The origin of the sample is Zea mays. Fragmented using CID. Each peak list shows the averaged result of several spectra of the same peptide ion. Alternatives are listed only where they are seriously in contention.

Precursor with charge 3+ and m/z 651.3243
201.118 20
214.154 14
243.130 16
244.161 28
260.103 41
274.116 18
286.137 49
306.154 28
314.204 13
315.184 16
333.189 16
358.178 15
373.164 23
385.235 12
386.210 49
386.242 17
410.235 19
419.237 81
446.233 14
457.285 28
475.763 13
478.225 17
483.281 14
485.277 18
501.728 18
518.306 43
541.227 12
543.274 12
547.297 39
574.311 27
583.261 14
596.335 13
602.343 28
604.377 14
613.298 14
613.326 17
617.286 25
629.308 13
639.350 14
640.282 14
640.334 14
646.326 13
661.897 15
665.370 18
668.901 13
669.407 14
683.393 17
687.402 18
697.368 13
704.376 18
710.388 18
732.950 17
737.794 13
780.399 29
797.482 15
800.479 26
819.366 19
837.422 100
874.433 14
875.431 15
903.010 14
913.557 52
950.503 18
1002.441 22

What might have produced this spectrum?
GEVSWNLDTLGDFVIMR [confident]

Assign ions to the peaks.
y2 at 306.154, y3 at 419.237, y4 at 518.306, y5 at 665.370, y5²⁺ at 333.189, y6 at 780.399, y7 at 837.422, y8 at 950.503, y8²⁺ at 475.763, y11²⁺ at 640.334, b3 at 286.137, b4 at 373.164, b9 at 1002.441, y15-H2O²⁺ at 874.433, b5-H2O at 541.227

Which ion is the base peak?
The signal at m/z 837.422 is annotated y7: the last 7 residues (GDFVIMR), charge 1+.